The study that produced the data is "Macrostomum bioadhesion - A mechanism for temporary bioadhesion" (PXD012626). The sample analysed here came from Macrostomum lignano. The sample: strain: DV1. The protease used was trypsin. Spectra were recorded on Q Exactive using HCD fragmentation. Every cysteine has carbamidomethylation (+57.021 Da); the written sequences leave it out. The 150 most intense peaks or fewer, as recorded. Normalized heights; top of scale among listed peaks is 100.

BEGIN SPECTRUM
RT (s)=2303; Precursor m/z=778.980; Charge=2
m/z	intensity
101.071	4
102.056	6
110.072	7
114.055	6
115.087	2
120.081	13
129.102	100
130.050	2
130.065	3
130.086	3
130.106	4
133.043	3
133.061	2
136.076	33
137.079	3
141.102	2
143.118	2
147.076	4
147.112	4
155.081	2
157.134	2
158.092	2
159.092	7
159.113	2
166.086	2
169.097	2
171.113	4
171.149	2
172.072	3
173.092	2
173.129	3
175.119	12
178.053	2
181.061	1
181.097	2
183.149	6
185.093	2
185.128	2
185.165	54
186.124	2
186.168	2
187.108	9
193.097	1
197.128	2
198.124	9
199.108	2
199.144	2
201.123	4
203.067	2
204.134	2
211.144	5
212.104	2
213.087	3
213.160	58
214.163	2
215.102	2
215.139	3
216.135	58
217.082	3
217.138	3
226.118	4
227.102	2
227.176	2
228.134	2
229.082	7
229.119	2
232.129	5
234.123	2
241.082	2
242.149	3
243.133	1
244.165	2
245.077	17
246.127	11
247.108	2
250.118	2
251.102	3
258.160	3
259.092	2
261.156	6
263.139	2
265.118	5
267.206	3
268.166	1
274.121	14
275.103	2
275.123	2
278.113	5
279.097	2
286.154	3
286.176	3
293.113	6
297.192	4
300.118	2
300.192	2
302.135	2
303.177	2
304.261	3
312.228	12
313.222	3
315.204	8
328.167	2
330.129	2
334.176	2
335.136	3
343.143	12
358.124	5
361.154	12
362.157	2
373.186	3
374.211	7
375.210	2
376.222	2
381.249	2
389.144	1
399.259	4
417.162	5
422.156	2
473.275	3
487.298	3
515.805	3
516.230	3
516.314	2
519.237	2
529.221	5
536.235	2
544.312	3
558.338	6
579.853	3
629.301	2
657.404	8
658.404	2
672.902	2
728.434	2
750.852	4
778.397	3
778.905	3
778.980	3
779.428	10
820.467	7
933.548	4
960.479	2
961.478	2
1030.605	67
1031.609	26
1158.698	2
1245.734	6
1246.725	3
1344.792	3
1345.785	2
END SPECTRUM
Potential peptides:
1. IVVSKPLYVALAQR | almost certain
PTMs: none; Order not fixed by the main ion series: I1-V2
Matched peaks: 175.119 y1; 303.177 y2; 374.211 y3; 487.298 y4; 558.338 y5; 657.404 y6; 820.467 y7; 933.548 y8; 1030.605 y9; 515.805 y9^2+; 1158.698 y10; 579.853 y10^2+; 1245.734 y11; 1344.792 y12; 672.902 y12^2+; 213.160 b2; 312.228 b3; 399.259 b4; 158.092 y1-NH3; 286.154 y2-NH3; 381.249 b4-H2O; 185.165 a2; 778.980 p^2+; 268.166 internal VVS-H2O; 286.176 internal VVS; 297.192 internal VSK-H2O; 315.204 internal VSK; 334.176 internal YVA; 376.222 internal LYV; 473.275 internal PLYV; 544.312 internal PLYVA; 101.071 immonium Q; 136.076 immonium Y; 137.079 immonium Y M+1; 186.168 a2 M+1; 214.163 b2 M+1; 658.404 y6 M+1; 1031.609 y9 M+1; 1345.785 y12 M+1